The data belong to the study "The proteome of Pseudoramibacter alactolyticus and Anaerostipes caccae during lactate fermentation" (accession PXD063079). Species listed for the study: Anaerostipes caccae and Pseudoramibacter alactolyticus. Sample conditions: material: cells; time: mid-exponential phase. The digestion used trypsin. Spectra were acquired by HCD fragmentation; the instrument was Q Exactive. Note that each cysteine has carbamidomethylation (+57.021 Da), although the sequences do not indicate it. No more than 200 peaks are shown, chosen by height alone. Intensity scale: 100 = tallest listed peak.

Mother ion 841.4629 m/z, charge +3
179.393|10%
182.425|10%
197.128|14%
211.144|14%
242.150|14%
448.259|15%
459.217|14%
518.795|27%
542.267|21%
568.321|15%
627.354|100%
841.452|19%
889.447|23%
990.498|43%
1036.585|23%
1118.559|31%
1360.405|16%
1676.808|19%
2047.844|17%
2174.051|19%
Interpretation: QLGVSPAAVAAALAAIQTFDPAGVGAR (prob. 0.60)
Observed mass: 2521.367 Da
Peak annotations:
627.354: y7
990.498: y10
1118.559: y11
889.447: y9
1036.585: b12
242.150: b2